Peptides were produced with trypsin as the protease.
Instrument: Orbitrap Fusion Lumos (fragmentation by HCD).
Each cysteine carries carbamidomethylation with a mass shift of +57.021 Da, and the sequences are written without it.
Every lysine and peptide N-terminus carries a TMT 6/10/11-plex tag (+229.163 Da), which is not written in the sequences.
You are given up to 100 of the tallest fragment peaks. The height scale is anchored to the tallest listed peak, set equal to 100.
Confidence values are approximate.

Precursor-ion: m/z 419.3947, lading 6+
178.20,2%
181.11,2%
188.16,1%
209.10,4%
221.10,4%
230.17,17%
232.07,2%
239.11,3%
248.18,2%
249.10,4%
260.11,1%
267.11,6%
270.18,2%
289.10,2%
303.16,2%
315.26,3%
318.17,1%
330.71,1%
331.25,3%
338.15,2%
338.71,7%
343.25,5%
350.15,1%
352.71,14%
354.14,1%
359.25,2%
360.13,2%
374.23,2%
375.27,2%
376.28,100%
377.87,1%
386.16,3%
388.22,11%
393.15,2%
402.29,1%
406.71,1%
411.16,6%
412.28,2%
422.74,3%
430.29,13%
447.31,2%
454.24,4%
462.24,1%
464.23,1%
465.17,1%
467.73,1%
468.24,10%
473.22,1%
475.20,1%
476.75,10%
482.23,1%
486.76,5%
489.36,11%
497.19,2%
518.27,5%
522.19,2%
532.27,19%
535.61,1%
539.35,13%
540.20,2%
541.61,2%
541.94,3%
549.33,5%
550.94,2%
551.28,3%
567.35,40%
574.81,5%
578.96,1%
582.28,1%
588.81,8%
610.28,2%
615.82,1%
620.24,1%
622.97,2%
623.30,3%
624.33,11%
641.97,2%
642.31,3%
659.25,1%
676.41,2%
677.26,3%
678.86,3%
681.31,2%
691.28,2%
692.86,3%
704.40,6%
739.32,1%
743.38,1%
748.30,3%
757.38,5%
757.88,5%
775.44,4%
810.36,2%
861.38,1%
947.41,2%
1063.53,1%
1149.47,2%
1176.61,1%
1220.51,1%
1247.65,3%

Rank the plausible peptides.
1) LSHHACQIAHEHTDGVIK: 0.99

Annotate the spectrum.
ion	m/z
y1	376.28
y2	489.36
b1	343.25
b2	430.29
b3	567.35
b4	704.40
b4 2+	352.71
b5	775.44
b5 2+	388.22
b6 2+	468.24
b7	1063.53
b7 2+	532.27
b8	1176.61
b8 2+	588.81
b9	1247.65
b9 2+	624.33
b10 2+	692.86
b10 3+	462.24
b11 2+	757.38
b12 3+	550.94
b14 3+	622.97
b15 3+	641.97
y1-NH3	359.25
b2-H2O	412.28
b3-H2O	549.33
b9-NH3 2+	615.82
a1	315.26
a2	402.29
a3	539.35
a4	676.41
internal HA-CO	181.11
internal HA	209.10
internal HT-H2O	221.10
internal AC	232.07
internal HT	239.11
internal HE-H2O	249.10
internal HE	267.11
internal GVI	270.18
internal CQ	289.10
internal AHE	338.15
internal HTD	354.14
internal ACQ	360.13
internal HTDG	411.16
internal ACQI	473.22
internal AHEH	475.20
internal HACQ	497.19
cleaved tag	230.17
b12 3+ iso1	551.28
b14 3+ iso1	623.30
b15 3+ iso1	642.31
b11 2+ iso1	757.88

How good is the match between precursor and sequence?
Calculation gives m/z 419.3942, hence an error of +1.1 ppm.

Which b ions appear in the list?
b1, b2, b3, b4, b5, b6, b7, b8, b9, b10, b11, b12, b14 and b15.

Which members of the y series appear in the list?
y1 and y2.